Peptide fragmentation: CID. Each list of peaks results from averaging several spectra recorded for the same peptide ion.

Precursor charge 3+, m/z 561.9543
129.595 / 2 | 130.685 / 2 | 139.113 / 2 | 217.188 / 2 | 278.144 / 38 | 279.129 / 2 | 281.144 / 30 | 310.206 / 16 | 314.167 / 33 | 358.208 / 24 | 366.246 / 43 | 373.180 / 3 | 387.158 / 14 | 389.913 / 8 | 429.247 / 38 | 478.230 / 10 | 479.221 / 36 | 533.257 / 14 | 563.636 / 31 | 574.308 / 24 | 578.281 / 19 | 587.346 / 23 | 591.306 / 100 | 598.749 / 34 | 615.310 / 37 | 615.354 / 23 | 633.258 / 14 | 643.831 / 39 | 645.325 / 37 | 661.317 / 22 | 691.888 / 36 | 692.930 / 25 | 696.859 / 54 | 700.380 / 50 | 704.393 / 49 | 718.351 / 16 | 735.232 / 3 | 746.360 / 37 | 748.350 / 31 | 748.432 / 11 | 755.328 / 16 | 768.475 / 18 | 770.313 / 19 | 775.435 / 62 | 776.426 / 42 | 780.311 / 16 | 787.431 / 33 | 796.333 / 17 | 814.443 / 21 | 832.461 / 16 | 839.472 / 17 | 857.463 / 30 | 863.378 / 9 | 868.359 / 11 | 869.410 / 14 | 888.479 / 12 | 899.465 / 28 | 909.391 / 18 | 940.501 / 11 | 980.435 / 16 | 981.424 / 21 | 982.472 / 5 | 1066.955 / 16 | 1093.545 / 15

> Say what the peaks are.
y2+ = 278.14, LEA internal = 314.17, b3+ = 358.21, PFQ internal = 373.18, y4+ = 478.23, MYAI internal = 479.22, y5-NH3+ = 574.31, y5+ = 591.31, b5+ = 615.31, PFQEM internal = 633.26, y6+ = 704.39, a6+ = 718.35, b6+ = 746.36, y7+ = 775.44, y7+ 13C = 776.43, PFQEMY internal = 796.33, b7+ = 909.39, b8+ = 980.44, b9+ = 1093.55

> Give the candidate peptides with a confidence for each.
LPFQEMYAILEAMK 99%

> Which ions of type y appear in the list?
y2, y4, y5, y6 and y7.